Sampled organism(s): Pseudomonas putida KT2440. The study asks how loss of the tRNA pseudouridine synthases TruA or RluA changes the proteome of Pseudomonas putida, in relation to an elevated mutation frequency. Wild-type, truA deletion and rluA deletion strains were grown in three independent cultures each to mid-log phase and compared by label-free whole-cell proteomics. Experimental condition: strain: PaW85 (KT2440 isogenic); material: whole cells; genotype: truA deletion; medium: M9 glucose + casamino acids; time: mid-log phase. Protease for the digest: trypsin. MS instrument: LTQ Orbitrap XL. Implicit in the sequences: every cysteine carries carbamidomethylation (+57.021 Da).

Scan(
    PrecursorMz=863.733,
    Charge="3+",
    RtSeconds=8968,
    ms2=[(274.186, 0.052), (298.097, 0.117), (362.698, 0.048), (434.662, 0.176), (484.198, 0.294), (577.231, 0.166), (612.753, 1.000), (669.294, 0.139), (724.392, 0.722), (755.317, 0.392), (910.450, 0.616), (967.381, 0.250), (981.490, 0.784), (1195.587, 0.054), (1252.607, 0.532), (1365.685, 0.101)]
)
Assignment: CHTSMHNVWAIGDVAGEPMLAHR (prob. 99%)
Modifications: only the fixed ones
Formula: C110H169N35O32S3
Monoisotopic mass: 2588.1835 Da
Matched intensity: 99%
Bond coverage: 11 of 22
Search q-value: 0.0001
Source protein: Dihydrolipoyl dehydrogenase (lpdV, Q88EP9)
Stretches of unproven order: C1-H2, T3-N7, G16-E17, P18-R23
Marked peaks: 298.097: b2, 362.698: y6^2+, 434.662: b7^2+, 484.198: b8^2+, 577.231: b9^2+, 612.753: b10^2+, 669.294: b11^2+, 724.392: y6, 755.317: b13^2+, 910.450: y8, 967.381: b8, 981.490: y9, 1195.587: y11, 1252.607: y12, 1365.685: y13